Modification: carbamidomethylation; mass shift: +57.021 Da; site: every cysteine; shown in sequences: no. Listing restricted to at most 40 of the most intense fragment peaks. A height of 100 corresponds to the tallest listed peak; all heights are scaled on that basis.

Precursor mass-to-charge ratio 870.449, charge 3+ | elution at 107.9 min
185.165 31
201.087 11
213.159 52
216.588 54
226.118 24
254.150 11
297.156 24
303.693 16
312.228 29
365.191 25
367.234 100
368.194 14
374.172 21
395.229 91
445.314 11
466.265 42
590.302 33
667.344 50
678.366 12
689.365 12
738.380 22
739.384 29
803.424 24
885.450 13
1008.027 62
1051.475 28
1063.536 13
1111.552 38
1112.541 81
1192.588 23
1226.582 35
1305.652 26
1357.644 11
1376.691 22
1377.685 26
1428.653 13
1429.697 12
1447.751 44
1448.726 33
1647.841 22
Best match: [Gln->pyro-Glu]-QGIIAEPAGAASIAALEEMKDDIKGK [very likely, 90%]
Calculated monoisotopic mass: 2608.3418 Da; Matched intensity: 45%; Cleavages seen: 10 of 25; Organism: Streptococcus mutans; Neutral mass: 2608.325 Da; Order not shown by the fragments: Q1-I4, P7-A11, S12-I13, E18-D22, I23-K26
Annotated peaks: 226.118 PAG internal | 254.150 a3+ | 297.156 PAGA internal | 367.234 a4+ | 368.194 PAGAA internal | 395.229 b4+ | 445.314 y4+ | 466.265 b5+ | 1008.027 y20++ | 1063.536 y9+ | 1192.588 y10+ | 1305.652 y11+ | 1376.691 y12+ | 1377.685 y12+ iso1 | 1447.751 y13+ | 1647.841 y15+
Likely interfering peptide: IVVAMNPEFAPFEFK (2+, m/z 869.95): 213.159 b2+ | 312.228 b3+ | 667.344 y5+ | 738.380 y6+ | 885.450 y7+

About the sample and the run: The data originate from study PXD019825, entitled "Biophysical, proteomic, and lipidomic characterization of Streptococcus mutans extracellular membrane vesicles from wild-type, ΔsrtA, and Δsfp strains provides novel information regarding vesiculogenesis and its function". Organism of origin: Streptococcus mutans serotype C. Conditions of this sample: material: cytoplasmic membrane; medium: Terleckyj defined medium; genotype: srtA deletion. Proteolysis was carried out with trypsin. The measurements were made on Q Exactive HF.